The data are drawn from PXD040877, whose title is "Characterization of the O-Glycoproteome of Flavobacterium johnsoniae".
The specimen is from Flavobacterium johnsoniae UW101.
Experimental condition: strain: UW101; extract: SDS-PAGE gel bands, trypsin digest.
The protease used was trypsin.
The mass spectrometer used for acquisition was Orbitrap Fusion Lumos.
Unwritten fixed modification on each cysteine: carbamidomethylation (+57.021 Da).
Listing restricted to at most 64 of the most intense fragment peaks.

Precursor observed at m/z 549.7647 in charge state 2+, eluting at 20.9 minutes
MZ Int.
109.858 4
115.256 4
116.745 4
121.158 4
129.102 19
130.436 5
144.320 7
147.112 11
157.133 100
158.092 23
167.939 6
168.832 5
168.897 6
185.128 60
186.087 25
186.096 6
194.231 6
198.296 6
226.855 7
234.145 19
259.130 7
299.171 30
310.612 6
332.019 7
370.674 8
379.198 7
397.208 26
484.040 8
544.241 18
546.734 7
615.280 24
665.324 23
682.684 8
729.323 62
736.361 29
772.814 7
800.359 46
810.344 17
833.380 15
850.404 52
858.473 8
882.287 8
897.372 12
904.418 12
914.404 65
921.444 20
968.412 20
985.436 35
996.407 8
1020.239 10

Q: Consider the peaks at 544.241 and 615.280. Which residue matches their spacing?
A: It works out to 71.039, which fits alanine (A) (residue mass 71.037).

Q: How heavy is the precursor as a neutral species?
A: Result 1097.515 Da; calc: (m/z − 1.00728) × 2.

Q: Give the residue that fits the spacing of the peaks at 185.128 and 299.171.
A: The distance between the peaks is 114.043, which fits the residue mass of asparagine (N), 114.043.

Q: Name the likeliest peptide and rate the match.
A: {"LANANAM(+15.99)YSK": 0.99}

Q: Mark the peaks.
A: y1 = 147.112, y2 = 234.145, y3 = 397.208, y4 = 544.241, y5 = 615.280, y6 = 729.323, y7 = 800.359, y8 = 914.404, y9 = 985.436, b2 = 185.128, b3 = 299.171, y1-18 = 129.102, y3-18 = 379.198, y6-64 = 665.324, y7-64 = 736.361, y8-64 = 850.404, y8-17 = 897.372, y9-64 = 921.444, y9-17 = 968.412, a2 = 157.133, internal AN-28 = 158.092, internal AN = 186.087

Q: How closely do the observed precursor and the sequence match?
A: The m/z should be 549.7660 in theory, so the error is -2.5 ppm.

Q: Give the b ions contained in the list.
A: b2 and b3.